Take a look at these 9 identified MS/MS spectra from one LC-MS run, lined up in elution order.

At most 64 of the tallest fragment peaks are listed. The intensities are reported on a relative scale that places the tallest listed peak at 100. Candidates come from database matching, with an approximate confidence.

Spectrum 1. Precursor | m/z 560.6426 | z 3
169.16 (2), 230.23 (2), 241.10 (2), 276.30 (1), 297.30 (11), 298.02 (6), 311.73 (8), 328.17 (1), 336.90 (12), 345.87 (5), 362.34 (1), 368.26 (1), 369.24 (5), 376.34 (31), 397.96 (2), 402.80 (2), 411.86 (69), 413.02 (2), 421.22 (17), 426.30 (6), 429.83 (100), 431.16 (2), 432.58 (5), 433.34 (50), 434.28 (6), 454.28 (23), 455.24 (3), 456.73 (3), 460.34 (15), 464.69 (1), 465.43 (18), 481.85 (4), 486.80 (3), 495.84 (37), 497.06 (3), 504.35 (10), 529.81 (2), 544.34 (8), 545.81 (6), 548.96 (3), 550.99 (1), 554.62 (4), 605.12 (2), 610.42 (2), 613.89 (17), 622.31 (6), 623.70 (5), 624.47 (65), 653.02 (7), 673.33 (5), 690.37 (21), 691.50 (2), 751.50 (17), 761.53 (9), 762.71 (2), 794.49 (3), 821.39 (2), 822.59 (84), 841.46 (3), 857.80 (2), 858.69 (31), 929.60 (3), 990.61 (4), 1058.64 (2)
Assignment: (+229.16)-SHPAEAPAQEGK(+229.16)
Match confidence: 99%
Alternatives: none found
Calculated monoisotopic mass: 1678.9044 Da | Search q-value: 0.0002 | From protein: Methionyl-tRNA synthetase (PAPYR_8011, A0ABQ8UIQ8) | Location: 93-104
Fragment annotation:
| m/z | ion |
|---|---|
| 311.73 | b(4)++ |
| 345.87 | y(4)++ |
| 376.34 | y(1) |
| 411.86 | b(6)++ |
| 421.22 | y(6)-H2O++ or y(6)-NH3++ |
| 426.30 | a(2) |
| 429.83 | y(6)++ |
| 433.34 | y(2) |
| 434.28 | y(2) M+1 |
| 454.28 | b(2) |
| 455.24 | b(2) M+1 |
| 460.34 | b(7)++ |
| 465.43 | y(7)++ |
| 486.80 | b(8)-H2O++ |
| 495.84 | b(8)++ |
| 529.81 | y(8)++ |
| 544.34 | y(3)-H2O |
| 613.89 | y(10)++ |
| 622.31 | b(4) |
| 624.47 | b(10)++ |
| 653.02 | b(11)++ |
| 690.37 | y(4) |
| 691.50 | y(4) M+1 |
| 751.50 | b(5) |
| 761.53 | y(5) |
| 762.71 | y(5) M+1 |
| 822.59 | b(6) |
| 858.69 | y(6) |
| 929.60 | y(7) |
| 990.61 | b(8) |
| 1058.64 | y(8) |

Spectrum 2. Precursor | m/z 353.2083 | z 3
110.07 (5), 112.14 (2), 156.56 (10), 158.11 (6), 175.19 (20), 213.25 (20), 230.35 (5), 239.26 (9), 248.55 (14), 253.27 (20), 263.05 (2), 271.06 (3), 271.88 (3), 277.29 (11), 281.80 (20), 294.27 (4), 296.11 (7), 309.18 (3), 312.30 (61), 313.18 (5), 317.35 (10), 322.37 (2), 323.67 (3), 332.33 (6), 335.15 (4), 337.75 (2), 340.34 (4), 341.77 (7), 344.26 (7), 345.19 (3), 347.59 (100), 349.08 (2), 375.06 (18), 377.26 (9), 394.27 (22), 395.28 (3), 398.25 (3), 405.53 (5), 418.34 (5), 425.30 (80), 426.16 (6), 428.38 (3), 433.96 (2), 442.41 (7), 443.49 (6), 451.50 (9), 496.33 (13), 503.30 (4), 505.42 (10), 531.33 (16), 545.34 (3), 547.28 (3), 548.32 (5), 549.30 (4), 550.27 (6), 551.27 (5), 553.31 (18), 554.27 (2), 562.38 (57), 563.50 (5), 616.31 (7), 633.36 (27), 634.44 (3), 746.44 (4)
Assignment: (+229.16)-FQGALHR
Match confidence: 99%
Alternatives: none found
Calculated monoisotopic mass: 1056.6032 Da | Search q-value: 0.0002 | From protein: Signal recognition particle subunit SRP68 (PAPYR_11330, A0ABQ8U6U6) | Location: 601-607
Fragment annotation:
| m/z | ion |
|---|---|
| 110.07 | H immonium |
| 156.56 | y(2)++ |
| 158.11 | y(1)-NH3 |
| 175.19 | y(1) |
| 213.25 | y(3)++ |
| 248.55 | y(4)++ |
| 253.27 | b(2)++ |
| 277.29 | y(5)++ |
| 281.80 | b(3)++ |
| 312.30 | y(2) |
| 317.35 | b(4)++ |
| 347.59 | precursor-H2O+++ |
| 377.26 | b(1) |
| 425.30 | y(3) |
| 426.16 | y(3) M+1 |
| 442.41 | b(6)++ |
| 496.33 | y(4) |
| 505.42 | b(2) |
| 545.34 | b(3)-NH3 |
| 553.31 | y(5) |
| 554.27 | y(5) M+1 |
| 562.38 | b(3) |
| 563.50 | b(3) M+1 |
| 633.36 | b(4) |
| 634.44 | b(4) M+1 |
| 746.44 | b(5) |

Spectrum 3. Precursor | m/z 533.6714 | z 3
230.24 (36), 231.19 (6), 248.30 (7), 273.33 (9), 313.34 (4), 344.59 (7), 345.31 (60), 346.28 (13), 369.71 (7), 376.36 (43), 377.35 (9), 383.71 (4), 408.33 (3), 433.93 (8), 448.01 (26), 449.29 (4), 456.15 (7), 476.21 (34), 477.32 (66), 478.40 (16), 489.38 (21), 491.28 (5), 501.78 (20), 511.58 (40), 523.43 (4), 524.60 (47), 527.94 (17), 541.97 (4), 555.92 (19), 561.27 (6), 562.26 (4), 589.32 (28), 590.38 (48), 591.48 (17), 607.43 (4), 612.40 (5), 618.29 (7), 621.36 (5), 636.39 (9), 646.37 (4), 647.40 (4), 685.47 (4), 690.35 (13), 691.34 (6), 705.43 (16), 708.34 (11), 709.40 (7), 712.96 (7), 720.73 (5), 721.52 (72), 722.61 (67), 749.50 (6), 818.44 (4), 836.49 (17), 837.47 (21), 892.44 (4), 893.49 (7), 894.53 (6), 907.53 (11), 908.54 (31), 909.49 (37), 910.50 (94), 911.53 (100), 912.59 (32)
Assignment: (+229.16)-RPGLLQSEIK(+229.16)
Match confidence: 90%
Alternatives: none found
Calculated monoisotopic mass: 1597.9921 Da | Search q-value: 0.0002 | From protein: Adaptor protein complex 1/2 (AP-1/2) (PAPYR_2423, A0ABQ8UQC8) | Location: 313-322
Fragment annotation:
| m/z | ion |
|---|---|
| 376.36 | y(1) |
| 377.35 | y(1) M+1 |
| 383.71 | b(5)++ |
| 448.01 | b(6)++ |
| 489.38 | y(2) |
| 491.28 | b(7)++ |
| 527.94 | precursor-H2O+++ |
| 555.92 | b(8)++ |
| 607.43 | y(9)++ |
| 612.40 | b(9)++ |
| 618.29 | y(3) |
| 636.39 | b(4)-NH3 |
| 705.43 | y(4) |

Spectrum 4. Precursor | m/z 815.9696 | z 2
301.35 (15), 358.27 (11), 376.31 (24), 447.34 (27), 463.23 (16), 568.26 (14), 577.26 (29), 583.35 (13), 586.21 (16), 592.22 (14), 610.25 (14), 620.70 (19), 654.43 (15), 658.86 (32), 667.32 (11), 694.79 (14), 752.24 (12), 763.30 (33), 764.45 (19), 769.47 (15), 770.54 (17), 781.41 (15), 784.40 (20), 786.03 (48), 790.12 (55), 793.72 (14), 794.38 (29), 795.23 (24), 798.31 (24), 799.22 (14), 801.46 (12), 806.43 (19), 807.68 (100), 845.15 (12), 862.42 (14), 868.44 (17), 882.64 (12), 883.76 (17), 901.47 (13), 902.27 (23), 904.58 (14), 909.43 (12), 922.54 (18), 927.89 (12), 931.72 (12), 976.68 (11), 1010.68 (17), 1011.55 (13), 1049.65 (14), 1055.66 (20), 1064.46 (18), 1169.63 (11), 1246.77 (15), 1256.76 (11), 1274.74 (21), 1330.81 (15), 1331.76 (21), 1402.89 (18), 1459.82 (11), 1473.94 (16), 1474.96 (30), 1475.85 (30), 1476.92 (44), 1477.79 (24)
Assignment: (+229.16)-AGPLSNVWNSK(+229.16)
Match confidence: 99%
Alternatives: none found
Calculated monoisotopic mass: 1629.9244 Da | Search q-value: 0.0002 | From protein: dihydropyrimidine dehydrogenase (NADP(+)) (PAPYR_2780, A0ABQ8UP25) | Location: 291-301
Fragment annotation:
| m/z | ion |
|---|---|
| 301.35 | b(1) |
| 358.27 | b(2) or y(1)-H2O |
| 376.31 | y(1) |
| 463.23 | y(2) |
| 568.26 | b(4) |
| 577.26 | y(3) |
| 763.30 | y(4) |
| 764.45 | y(4) M+1 |
| 769.47 | b(6) |
| 862.42 | y(5) |
| 868.44 | b(7) |
| 976.68 | y(6) |
| 1330.81 | y(10) |

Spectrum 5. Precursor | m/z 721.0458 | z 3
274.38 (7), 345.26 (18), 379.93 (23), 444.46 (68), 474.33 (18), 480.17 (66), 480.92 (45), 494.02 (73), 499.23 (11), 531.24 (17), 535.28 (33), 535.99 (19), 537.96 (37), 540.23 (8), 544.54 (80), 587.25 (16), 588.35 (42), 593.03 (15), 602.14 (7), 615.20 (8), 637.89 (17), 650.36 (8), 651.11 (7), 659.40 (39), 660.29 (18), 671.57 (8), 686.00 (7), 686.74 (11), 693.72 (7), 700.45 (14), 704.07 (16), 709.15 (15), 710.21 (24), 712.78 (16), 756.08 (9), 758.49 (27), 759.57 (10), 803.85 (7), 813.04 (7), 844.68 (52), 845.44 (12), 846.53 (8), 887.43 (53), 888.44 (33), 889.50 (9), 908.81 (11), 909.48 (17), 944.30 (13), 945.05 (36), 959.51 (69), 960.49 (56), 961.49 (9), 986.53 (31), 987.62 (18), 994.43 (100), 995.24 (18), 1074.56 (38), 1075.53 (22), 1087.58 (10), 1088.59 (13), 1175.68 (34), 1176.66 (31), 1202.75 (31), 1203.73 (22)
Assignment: (+229.16)-MGIQVEVTDPM(+15.99)QLEAVR
Match confidence: 99%
Alternatives: none found
Calculated monoisotopic mass: 2160.1122 Da | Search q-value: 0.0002 | From protein: T-complex protein 1 subunit alpha (PAPYR_5916, A0ABQ8UGI0) | Location: 635-651
Fragment annotation:
| m/z | ion |
|---|---|
| 274.38 | y(2) |
| 345.26 | y(3) |
| 379.93 | b(5)++ |
| 474.33 | y(4) |
| 480.17 | y(8)++ |
| 531.24 | b(3) |
| 535.28 | b(8)-H2O++ |
| 537.96 | y(9)++ |
| 544.54 | b(8)++ |
| 587.25 | y(5) |
| 588.35 | y(10)++ |
| 593.03 | b(9)-H2O++ |
| 602.14 | b(9)++ |
| 637.89 | y(11)++ |
| 650.36 | b(10)++ |
| 659.40 | b(4) |
| 660.29 | b(4) M+1 |
| 758.49 | b(5) |
| 759.57 | b(5) M+1 |
| 844.68 | b(13)++ |
| 887.43 | b(6) |
| 888.44 | b(6) M+1 |
| 959.51 | y(8) |
| 986.53 | b(7) |
| 987.62 | b(7) M+1 |
| 994.43 | b(16)++ |
| 1074.56 | y(9) |
| 1075.53 | y(9) M+1 |
| 1087.58 | b(8) |
| 1175.68 | y(10) |
| 1176.66 | y(10) M+1 |
| 1202.75 | b(9) |
| 1203.73 | b(9) M+1 |

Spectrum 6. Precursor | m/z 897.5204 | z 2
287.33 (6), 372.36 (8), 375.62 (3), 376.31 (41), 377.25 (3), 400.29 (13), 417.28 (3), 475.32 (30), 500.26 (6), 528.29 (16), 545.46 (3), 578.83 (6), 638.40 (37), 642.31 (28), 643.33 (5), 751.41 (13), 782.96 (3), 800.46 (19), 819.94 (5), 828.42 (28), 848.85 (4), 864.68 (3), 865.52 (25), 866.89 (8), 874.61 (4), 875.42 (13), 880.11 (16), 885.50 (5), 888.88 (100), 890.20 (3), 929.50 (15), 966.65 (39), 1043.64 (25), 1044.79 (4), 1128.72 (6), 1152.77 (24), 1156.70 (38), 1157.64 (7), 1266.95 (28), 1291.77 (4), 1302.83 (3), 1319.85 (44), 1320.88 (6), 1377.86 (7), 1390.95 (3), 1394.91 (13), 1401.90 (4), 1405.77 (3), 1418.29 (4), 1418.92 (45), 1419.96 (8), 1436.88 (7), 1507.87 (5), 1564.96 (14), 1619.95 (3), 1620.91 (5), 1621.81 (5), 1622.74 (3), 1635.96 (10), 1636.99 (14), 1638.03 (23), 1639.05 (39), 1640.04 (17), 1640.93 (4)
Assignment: (+229.16)-GLQNWTNLYVK(+229.16)
Match confidence: 99%
Alternatives: none found
Calculated monoisotopic mass: 1793.0241 Da | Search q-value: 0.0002 | From protein: Polyadenylate-binding protein (PAPYR_3454, A0ABQ8UML7) | Location: 708-718
Fragment annotation:
| m/z | ion |
|---|---|
| 287.33 | b(1) |
| 372.36 | a(2) |
| 376.31 | y(1) |
| 377.25 | y(1) M+1 |
| 400.29 | b(2) |
| 475.32 | y(2) |
| 500.26 | a(3) |
| 528.29 | b(3) |
| 638.40 | y(3) |
| 642.31 | b(4) |
| 643.33 | b(4) M+1 |
| 751.41 | y(4) |
| 800.46 | a(5) |
| 828.42 | b(5) |
| 865.52 | y(5) |
| 888.88 | precursor-H2O++ |
| 929.50 | b(6) |
| 966.65 | y(6) |
| 1043.64 | b(7) |
| 1044.79 | b(7) M+1 |
| 1128.72 | a(8) |
| 1152.77 | y(7) |
| 1156.70 | b(8) |
| 1157.64 | b(8) M+1 |
| 1266.95 | y(8) |
| 1291.77 | a(9) |
| 1302.83 | b(9)-NH3 |
| 1319.85 | b(9) |
| 1320.88 | b(9) M+1 |
| 1377.86 | y(9)-NH3 |
| 1394.91 | y(9) |
| 1401.90 | b(10)-NH3 |
| 1418.92 | b(10) |
| 1419.96 | b(10) M+1 |
| 1507.87 | y(10) |

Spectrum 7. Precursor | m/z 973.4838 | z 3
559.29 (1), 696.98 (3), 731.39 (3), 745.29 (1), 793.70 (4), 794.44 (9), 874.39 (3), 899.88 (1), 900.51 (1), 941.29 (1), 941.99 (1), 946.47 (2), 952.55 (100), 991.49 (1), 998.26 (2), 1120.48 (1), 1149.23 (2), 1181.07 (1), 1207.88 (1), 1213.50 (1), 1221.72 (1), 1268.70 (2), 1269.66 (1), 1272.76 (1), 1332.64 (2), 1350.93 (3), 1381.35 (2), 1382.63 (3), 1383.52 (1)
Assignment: (+229.16)-AEEWEVM(+15.99)PDLFFYREPEEK(+229.16)
Match confidence: 90%
Alternatives: none found
Calculated monoisotopic mass: 2917.4250 Da | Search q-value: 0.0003 | From protein: Small ribosomal subunit protein uS2 (PAPYR_6278, A0ABQ8UFG5) | Location: 503-521
Fragment annotation:
| m/z | ion |
|---|---|
| 731.39 | y(4) |
| 793.70 | y(10)++ |
| 874.39 | b(5) |

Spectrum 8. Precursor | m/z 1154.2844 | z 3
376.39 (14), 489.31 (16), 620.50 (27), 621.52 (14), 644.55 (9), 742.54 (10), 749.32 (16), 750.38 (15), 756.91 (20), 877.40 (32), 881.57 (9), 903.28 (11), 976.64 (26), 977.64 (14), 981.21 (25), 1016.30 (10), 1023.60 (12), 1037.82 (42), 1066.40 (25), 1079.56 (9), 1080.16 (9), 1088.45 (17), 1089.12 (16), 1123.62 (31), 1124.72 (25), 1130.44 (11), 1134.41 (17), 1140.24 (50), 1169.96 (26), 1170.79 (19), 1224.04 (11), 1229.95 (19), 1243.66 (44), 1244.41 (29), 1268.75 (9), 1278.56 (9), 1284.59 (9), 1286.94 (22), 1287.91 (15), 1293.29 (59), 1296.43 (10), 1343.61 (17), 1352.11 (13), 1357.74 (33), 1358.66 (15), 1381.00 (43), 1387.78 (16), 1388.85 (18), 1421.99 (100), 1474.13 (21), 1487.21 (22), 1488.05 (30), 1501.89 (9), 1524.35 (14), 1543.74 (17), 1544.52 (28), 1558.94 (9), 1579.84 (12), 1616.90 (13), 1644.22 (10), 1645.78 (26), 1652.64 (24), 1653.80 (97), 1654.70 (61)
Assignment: (+229.16)-GQTWGGSLIRPEATGYGLTYFVQEMLK(+229.16)
Match confidence: 99%
Alternatives: none found
Calculated monoisotopic mass: 3459.8266 Da | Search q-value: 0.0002
Fragment annotation:
| m/z | ion |
|---|---|
| 376.39 | y(1) |
| 489.31 | y(2) |
| 620.50 | y(3) |
| 621.52 | y(3) M+1 |
| 749.32 | y(4) |
| 877.40 | y(5) |
| 976.64 | y(6) |
| 977.64 | y(6) M+1 |
| 981.21 | b(17)++ |
| 1037.82 | b(18)++ |
| 1088.45 | b(19)++ or y(17)++ |
| 1123.62 | y(7) |
| 1124.72 | y(7) M+1 |
| 1169.96 | b(20)++ |
| 1268.75 | b(10)-NH3 or y(8)-H2O |
| 1286.94 | y(8) |
| 1287.91 | y(8) M+1 |
| 1352.11 | y(22)++ |
| 1387.78 | y(9) |
| 1487.21 | b(25)++ |
| 1543.74 | b(26)++ |

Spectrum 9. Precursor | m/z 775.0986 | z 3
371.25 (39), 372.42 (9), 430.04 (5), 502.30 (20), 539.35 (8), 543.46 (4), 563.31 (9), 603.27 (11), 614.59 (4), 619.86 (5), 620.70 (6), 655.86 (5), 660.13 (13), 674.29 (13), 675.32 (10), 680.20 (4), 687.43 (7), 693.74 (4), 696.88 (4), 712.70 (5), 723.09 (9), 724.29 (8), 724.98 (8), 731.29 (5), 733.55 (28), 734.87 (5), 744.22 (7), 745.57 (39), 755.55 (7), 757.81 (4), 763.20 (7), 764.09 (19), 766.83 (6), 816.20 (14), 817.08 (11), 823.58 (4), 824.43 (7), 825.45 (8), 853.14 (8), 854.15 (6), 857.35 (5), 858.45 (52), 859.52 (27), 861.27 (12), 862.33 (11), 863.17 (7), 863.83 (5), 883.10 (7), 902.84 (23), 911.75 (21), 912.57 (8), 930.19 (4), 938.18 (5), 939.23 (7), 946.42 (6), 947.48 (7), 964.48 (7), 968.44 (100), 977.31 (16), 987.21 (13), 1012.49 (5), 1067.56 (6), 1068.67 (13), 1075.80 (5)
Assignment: (+229.16)-LASLMIPGLLM(+15.99)TYATMPVR
Match confidence: 99%
Alternatives: none found
Calculated monoisotopic mass: 2322.2716 Da | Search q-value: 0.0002 | From protein: Uncharacterized protein (PAPYR_6968, A0ABQ8UDY3) | Location: 126-144
Fragment annotation:
| m/z | ion |
|---|---|
| 371.25 | y(3) |
| 372.42 | y(3) M+1 |
| 502.30 | y(4) |
| 543.46 | y(9)++ |
| 563.31 | b(9)++ |
| 603.27 | y(5) |
| 619.86 | b(10)++ |
| 674.29 | y(6) |
| 733.55 | y(13)++ |
| 745.57 | b(5) |
| 825.45 | b(13)++ |
| 858.45 | b(6) |
| 859.52 | b(6) M+1 |
| 861.27 | b(14)++ |
| 911.75 | b(15)++ or y(16)++ |
| 977.31 | b(16)++ |
| 1012.49 | b(8) |

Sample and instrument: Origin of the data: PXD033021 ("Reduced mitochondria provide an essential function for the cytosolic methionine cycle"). Species sampled: Paratrimastix pyriformis. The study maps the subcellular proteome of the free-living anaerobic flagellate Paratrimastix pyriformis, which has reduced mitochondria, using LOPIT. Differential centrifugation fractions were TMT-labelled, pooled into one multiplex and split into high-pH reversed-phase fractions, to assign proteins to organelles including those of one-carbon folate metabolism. enzyme=trypsin. Note that the data were acquired on Orbitrap Fusion with CID fragmentation. MS2 resolution: low (0.5 m/z tolerance).